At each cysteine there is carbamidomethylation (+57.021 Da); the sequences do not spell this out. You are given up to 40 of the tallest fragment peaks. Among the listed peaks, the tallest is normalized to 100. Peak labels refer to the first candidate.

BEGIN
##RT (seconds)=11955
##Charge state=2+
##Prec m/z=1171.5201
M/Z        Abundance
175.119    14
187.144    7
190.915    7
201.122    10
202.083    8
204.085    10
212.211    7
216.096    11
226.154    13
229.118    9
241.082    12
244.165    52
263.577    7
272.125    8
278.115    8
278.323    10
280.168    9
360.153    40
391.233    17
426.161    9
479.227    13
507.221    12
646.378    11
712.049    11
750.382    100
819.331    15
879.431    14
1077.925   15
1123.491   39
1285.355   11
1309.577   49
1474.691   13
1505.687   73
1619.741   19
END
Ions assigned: 244.17 y2 +PK; 391.23 y3 +F; 750.38 y6 +PFD; 879.43 y7 +E; 1123.49 y9 +DE; 1309.58 y10 +W; 1505.69 y12 +PV; 1619.74 y13 +N; 226.15 y2-H2O; 819.33 b8-NH3; 202.08 internal NS; 216.10 internal SQ; 360.15 internal PFD; 507.22 internal PFDF
Rank 1: TSQGNSFNPVWDEEPFDFPK via the M+1 peak (low); TSQGN(deam)SFNPVWDEEPFDFPK (very low); TSQ(deam)GNSFNPVWDEEPFDFPK (very low)
Protein match: 1-phosphatidylinositol 4,5-bisphosphate phosphodiesterase beta-3 (PLCB3, Q01970); Taxon: Homo sapiens; Precursor neutral mass: 2341.026 Da (M+1 peak)

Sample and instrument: Sample: Homo sapiens. Proteolytic enzyme: trypsin. Acquired with HCD fragmentation.